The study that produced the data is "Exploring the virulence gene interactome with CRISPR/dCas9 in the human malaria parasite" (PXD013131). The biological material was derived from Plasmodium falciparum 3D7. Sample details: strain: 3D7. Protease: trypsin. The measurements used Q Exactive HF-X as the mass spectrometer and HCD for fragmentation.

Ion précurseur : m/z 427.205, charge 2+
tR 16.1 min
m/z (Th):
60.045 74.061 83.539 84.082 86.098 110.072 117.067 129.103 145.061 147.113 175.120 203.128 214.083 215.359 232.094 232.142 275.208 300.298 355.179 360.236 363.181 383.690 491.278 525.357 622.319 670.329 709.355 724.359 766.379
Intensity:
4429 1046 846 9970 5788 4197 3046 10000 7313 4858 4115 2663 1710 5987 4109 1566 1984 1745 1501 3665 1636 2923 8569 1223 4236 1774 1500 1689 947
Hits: {"SGSMMGRK": 0.99}
Backbone bonds with an ion: 6 of 7; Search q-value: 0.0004; Order not fixed by the main ion series: G6-R7
Peaks accounted for: 60.045 (a1) | 84.082 (immonium K-NH3) | 117.067 (a2) | 129.103 (y1-H2O) | 145.061 (b2) | 147.113 (y1) | 214.083 (b3-H2O) | 232.094 (b3) | 355.179 (y6^2) | 360.236 (y3) | 383.690 (y7^2) | 491.278 (y4) | 622.319 (y5) | 709.355 (y6) | 766.379 (y7)